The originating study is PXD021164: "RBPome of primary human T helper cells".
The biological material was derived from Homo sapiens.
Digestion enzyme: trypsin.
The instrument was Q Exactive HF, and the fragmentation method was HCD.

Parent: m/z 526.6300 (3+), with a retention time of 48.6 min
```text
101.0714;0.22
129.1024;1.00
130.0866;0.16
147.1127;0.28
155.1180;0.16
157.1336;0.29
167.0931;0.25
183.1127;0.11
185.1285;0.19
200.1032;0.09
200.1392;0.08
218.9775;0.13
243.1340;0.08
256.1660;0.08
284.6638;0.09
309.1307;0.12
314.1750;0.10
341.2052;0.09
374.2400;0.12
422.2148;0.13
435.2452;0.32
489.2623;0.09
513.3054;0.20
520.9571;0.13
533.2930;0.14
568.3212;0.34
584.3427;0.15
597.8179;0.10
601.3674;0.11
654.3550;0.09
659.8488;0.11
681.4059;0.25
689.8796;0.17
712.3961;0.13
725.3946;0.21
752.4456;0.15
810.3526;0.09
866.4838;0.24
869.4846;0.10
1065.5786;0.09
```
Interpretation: KAALEAQNALH[Carbamidomethyl]NIK (prob. 90%)
Chemical formula: C68H116N22O21
Precursor mass error: -0.2 ppm
Intensity explained: 82%
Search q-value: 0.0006
Source protein: CUGBP Elav-like family member 2 (CELF2, O95319)
Location: 94-107
Observed mass: 1576.868 Da
Matched peaks: y1-18 = 129.1024 | y4 = 568.3212 | internal AL-28 = 157.1336 | y1 = 147.1127 | y5 = 681.4059 | y7 = 866.4838 | immonium Q = 101.0714 | y13^2 = 725.3946 | b5 = 513.3054 | internal AL = 185.1285 | y12^2 = 689.8796 | y1-17 = 130.0866 | y6 = 752.4456 | b6 = 584.3427 | y9^2 = 533.2930 | p-17^3 = 520.9571 | b7 = 712.3961 | internal LH[Carbamidomethyl]N = 422.2148 | y3 = 374.2400 | internal H[Carbamidomethyl]N = 309.1307 | b2-17 = 183.1127 | b12^2 = 659.8488 | y10^2 = 597.8179 | y9 = 1065.5786 | internal AQ = 200.1032 | y11^2 = 654.3550 | y4^2 = 284.6638 | y5^2 = 341.2052 | y8-17^2 = 489.2623 | b2 = 200.1392 | internal AAL = 256.1660 | internal LE = 243.1340